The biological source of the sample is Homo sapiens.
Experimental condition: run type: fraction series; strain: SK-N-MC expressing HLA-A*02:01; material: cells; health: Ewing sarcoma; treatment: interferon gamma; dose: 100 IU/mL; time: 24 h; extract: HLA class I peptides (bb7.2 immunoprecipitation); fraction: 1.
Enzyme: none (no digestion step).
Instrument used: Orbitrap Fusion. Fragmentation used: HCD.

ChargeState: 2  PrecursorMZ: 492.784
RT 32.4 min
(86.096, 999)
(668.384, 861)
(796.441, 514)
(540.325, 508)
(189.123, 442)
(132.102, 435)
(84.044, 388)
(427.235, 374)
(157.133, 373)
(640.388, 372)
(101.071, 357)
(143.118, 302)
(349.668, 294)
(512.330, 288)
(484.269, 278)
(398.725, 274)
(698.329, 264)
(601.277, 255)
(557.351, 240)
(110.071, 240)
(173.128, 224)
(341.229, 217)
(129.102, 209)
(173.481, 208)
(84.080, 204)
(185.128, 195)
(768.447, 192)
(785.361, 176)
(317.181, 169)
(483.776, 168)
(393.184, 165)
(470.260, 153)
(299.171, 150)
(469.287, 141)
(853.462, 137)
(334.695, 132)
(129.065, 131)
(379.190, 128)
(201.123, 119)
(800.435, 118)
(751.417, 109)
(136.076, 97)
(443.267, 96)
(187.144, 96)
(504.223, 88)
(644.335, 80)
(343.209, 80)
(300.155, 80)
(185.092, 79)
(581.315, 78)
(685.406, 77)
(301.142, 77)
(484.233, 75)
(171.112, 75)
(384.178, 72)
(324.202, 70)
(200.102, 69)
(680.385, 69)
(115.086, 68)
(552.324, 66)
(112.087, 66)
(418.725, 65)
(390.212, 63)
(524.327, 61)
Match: ALRAGAQQGL
Probability: 99%
Molecular formula: C41H73N15O13
Cleavages seen: 7 of 9
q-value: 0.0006
Source protein: Secreted and transmembrane protein 1 (SECTM1, Q8WVN6)
Position in protein: 193-202
Taxon: Homo sapiens
Order taken from the database: A1-L2, A4-G5
Identified fragments: 84.044 [immonium Q-NH3] | 86.096 [immonium L/I] | 101.071 [immonium Q] | 112.087 [immonium R-NH3] | 129.065 [int. AG] | 132.102 [y1] | 157.133 [a2] | 171.112 [y2-H2O] | 185.128 [b2] | 189.123 [y2] | 200.102 [int. AQ] | 299.171 [y3-H2O] | 300.155 [y3-NH3] | 317.181 [y3] | 324.202 [b3-NH3] | 334.695 [b7++] | 341.229 [b3] | 390.212 [b8-NH3++] | 398.725 [b8++] | 418.725 [b9-NH3++] | 427.235 [b9++] | 469.287 [b5] | 483.776 [p-H2O++] | 484.269 [p-NH3++] | 512.330 [a6] | 540.325 [b6] | 640.388 [a7] | 644.335 [y7] | 668.384 [b7] | 768.447 [a8] | 796.441 [b8] | 800.435 [y8] | 853.462 [b9]